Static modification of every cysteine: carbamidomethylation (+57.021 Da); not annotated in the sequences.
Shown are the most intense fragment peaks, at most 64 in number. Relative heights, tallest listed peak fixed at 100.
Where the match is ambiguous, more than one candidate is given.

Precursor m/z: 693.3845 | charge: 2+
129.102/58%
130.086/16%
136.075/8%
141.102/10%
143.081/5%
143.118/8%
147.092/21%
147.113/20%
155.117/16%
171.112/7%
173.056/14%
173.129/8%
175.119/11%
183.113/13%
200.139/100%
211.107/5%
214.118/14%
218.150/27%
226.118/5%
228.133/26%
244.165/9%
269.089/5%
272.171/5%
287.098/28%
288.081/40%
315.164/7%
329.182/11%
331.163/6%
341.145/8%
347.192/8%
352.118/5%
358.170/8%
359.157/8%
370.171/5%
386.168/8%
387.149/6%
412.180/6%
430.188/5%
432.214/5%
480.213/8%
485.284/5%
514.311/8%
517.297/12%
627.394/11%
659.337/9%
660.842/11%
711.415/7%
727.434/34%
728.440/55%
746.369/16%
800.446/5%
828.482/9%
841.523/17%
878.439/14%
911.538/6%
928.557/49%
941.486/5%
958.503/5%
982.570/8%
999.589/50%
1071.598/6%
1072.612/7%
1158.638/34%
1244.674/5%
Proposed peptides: {"NISDKTPLGIEAK": "confident, 99%"}
Elemental formula: C60H104N16O21
Calculated mass: 1384.7562 Da
Matched intensity: 41%
Precursor neutral mass: 1384.754 Da
Order not shown by the fragments: N1-I2, P7-L8, G9-I10
Peak assignments: y1 = 147.113, y2 = 218.150, y3 = 347.192, y5 = 517.297, y7 = 727.434, y8 = 828.482, y10 = 1071.598, y11 = 1158.638, b2 = 228.133, b3 = 315.164, b4 = 430.188, b6 = 659.337, y1-H2O = 129.102, y1-NH3 = 130.086, y3-H2O = 329.182, b2-NH3 = 211.107, b4-H2O = 412.180, a2 = 200.139, internal-SDK = 331.163

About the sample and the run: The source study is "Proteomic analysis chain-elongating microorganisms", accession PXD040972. Sample conditions: organism: Clostridium kluyveri-dominated enrichment culture; material: cell pellet; medium: mineral medium. Digestion: trypsin. Which instrument and fragmentation? Q Exactive and HCD.